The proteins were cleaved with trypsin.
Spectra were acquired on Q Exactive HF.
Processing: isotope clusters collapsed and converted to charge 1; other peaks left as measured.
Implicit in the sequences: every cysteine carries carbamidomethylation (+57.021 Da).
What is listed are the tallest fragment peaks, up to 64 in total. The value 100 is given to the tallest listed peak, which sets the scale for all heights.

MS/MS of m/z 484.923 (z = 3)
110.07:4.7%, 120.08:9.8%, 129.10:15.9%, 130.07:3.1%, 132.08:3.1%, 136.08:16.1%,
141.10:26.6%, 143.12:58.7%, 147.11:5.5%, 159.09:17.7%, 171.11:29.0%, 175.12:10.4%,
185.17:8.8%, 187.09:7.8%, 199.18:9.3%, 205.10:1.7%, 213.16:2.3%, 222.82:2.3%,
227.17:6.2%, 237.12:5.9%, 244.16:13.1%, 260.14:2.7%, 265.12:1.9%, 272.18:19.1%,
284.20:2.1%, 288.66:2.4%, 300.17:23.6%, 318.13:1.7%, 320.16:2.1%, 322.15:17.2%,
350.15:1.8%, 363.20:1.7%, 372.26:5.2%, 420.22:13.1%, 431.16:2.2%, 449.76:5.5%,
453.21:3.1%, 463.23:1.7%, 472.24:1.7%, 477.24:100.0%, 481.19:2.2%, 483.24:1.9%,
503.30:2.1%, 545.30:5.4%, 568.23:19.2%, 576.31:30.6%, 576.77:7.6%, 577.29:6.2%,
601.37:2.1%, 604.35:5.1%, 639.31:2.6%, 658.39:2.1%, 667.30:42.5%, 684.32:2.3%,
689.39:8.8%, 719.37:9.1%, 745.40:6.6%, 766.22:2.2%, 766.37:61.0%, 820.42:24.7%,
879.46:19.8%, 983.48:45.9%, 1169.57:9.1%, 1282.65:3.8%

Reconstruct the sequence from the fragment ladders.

The neutral mass calculated from the precursor m/z 484.923 and charge 3+ is 1451.747 Da.

Stepping through the y ions from the C-terminus, beginning from water plus a proton (19.018):
y1 147.11: +128.09 = K
y2 244.16: +97.05 = P
y3 372.26: +128.10 = K
y4 503.30: +131.04 = M
y5 604.35: +101.05 = T
y6 719.37: +115.02 = D
y7 820.42: +101.05 = T
y8 983.48: +163.06 = Y
y9 1169.57: +186.09 = W
y10 1282.65: +113.08 = L/I
From the final y ion to the full peptide (MH+): 170.10 = perhaps A + V, or G + L/I (order unknown)

The b ions, taken from the N-terminus, build up from a proton (1.007):
b2 171.11: +170.10 = perhaps A + V, or G + L/I (order unknown)
b3 284.20: +113.09 = L/I

These steps get as far as (170.10 Da)LWYTDTMKPK, leaving the gaps open. Any L could be I.

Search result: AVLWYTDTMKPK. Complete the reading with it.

The gap of 170.10 is AV, calculated 170.106.
The peptide's calculated mass is 1451.748 Da.

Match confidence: very strong
Peak annotations:
mz,ion
129.10,y(1)-H2O
136.08,immonium Y
143.12,a(2)
147.11,y(1)
159.09,immonium W
171.11,b(2)
244.16,y(2)
284.20,b(3)
318.13,internal-TDT
372.26,y(3)
463.23,internal-LWY
483.24,y(8)-H2O 2+
503.30,y(4)
576.77,y(9)-NH3 2+
604.35,y(5)
719.37,y(6)
820.42,y(7)
983.48,y(8)
1169.57,y(9)
1282.65,y(10)